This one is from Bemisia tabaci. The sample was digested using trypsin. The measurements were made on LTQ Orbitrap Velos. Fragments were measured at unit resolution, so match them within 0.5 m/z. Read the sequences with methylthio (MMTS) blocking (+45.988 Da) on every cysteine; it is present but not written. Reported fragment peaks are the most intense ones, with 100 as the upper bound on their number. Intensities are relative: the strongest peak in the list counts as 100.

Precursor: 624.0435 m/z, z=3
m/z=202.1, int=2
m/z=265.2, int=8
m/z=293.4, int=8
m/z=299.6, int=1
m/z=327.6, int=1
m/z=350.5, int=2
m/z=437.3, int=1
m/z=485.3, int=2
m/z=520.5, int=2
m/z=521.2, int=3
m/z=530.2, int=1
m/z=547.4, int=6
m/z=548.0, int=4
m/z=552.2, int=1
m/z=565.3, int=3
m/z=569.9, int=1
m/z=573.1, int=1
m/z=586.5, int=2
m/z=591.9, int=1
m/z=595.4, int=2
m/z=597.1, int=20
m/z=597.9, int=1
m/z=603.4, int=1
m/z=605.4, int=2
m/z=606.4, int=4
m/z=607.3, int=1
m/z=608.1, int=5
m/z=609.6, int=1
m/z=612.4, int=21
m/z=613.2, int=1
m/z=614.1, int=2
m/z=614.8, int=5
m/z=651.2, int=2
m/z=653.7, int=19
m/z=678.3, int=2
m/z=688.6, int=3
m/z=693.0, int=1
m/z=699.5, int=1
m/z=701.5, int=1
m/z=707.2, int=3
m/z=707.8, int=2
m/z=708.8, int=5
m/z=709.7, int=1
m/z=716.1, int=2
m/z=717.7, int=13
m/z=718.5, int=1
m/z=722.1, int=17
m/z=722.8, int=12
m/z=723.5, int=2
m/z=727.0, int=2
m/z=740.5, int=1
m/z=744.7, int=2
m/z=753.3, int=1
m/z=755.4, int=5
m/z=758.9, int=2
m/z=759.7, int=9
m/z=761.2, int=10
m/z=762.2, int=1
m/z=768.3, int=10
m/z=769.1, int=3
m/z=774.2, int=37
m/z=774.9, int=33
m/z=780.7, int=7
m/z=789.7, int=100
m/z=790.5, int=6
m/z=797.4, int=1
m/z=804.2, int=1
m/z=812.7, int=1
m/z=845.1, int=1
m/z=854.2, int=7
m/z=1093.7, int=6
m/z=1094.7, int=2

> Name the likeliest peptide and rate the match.
YEGSQIVPALLIVALKR - confident

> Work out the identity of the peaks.
350.5: y6^2, 1093.7: y10, 597.1: y11^2, 653.7: y12^2, 717.7: y13^2, 761.2: y14^2, 789.7: y15^2, 854.2: y16^2, 565.3: b5, 265.2: a2, 293.4: b2 or y5^2, 1094.7: y10 M+1

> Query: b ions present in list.
b5.

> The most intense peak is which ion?
You are looking at y15^2 at m/z 789.7, which corresponds to the last 15 residues (GSQIVPALLIVALKR), charge 2+.

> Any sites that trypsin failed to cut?
1 left uncut: after K16.

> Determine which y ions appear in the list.
y6, y10, y11, y12, y13, y14, y15 and y16.